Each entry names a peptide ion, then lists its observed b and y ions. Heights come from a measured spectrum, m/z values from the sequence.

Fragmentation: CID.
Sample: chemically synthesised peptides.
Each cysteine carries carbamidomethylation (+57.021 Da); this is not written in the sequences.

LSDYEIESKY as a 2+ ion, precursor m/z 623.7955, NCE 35
182.081	18	y1
201.123	13	b2
310.176	18	y2
316.150	14	b3
384.692	2	y6²⁺
397.208	53	y3
466.224	1	y7²⁺
479.214	23	b4
523.737	2	y8²⁺
526.251	56	y4
533.259	43	b9²⁺
567.253	8	y9²⁺
608.256	46	b5
639.335	43	y5
721.340	82	b6
768.377	40	y6
850.383	47	b7
931.441	23	y7
937.415	28	b8
1046.468	67	y8
1065.510	100	b9
1133.500	23	y9

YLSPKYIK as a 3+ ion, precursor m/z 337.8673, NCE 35
130.602	2	y2²⁺
147.113	8	y1
212.134	2	y3²⁺
260.197	4	y2
276.181	1	y4²⁺
277.155	10	b2
295.171	2	b5²⁺
324.708	6	y5²⁺
368.224	100	y6²⁺
423.260	4	y3
424.766	67	y7²⁺
433.245	1	b7²⁺
589.334	2	b5
648.408	4	y5

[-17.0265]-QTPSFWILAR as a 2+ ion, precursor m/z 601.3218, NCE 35
175.119	4	y1
246.156	37	y2
359.240	55	y3
397.172	4	b4
472.324	92	y4
495.282	86	y8²⁺
544.240	30	b5
658.404	100	y5
730.320	72	b6
805.472	7	y6
843.404	48	b7
892.504	1	y7
956.488	55	b8
1027.525	23	b9

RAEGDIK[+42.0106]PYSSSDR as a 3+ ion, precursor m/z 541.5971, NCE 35
377.178	1	y3
406.183	100	y7²⁺
455.243	1	b8²⁺
464.210	3	y4
491.235	3	y8²⁺
529.237	4	b5
551.242	3	y5
580.291	3	b10²⁺
642.321	3	b6
714.305	1	y6
811.358	47	y7
812.426	29	b7